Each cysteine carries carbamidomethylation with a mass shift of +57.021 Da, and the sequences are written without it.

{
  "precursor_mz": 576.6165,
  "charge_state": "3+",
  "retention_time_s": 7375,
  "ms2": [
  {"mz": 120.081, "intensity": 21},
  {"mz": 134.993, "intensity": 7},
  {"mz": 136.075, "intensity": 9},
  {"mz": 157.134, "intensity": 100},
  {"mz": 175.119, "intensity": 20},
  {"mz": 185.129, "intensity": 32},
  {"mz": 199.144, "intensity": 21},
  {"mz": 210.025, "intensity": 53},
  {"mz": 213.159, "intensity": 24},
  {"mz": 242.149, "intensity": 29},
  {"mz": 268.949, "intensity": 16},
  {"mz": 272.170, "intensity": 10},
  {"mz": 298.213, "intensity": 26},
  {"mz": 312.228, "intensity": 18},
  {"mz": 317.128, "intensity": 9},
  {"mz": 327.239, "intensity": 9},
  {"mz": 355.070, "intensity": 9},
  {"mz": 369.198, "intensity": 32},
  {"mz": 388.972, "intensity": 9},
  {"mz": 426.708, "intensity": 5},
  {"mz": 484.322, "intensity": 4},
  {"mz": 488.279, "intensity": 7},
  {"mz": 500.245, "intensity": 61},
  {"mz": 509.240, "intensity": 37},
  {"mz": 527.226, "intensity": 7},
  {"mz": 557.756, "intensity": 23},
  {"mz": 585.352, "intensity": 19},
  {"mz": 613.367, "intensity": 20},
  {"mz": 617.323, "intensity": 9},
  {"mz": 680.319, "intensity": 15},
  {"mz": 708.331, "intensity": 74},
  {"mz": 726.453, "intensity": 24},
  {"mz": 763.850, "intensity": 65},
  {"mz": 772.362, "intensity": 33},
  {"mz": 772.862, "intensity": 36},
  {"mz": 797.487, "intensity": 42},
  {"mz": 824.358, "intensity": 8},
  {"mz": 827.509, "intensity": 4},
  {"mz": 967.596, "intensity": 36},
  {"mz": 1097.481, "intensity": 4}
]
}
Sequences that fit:
#1 AIQGMLDFDFVCRR - confident
Monoisotopic mass: 1726.8283 Da
Precursor error: -0.4 ppm
Precursor neutral mass: 1726.828 Da
Stretches of unproven order: A1-I2, G4-L6, F10-R13
Assigned peaks:
* 120.081 = Imm-F
* 157.134 = a2
* 175.119 = y1
* 185.129 = b2
* 242.149 = internal-IQ
* 317.128 = internal-QGM
* 369.198 = y5²⁺
* 426.708 = y6²⁺
* 500.245 = y7²⁺
* 509.240 = internal-FDFV
* 557.756 = y8²⁺
* 708.331 = y11²⁺
* 763.850 = y12-NH3²⁺
* 772.362 = y12²⁺
* 772.862 = y12²⁺ M+1
* 1097.481 = y8-NH3

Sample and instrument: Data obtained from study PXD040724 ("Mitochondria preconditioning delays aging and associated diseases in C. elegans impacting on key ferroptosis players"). Biological source: Caenorhabditis elegans. Protease: trypsin. The experiment used Q Exactive as its mass spectrometer.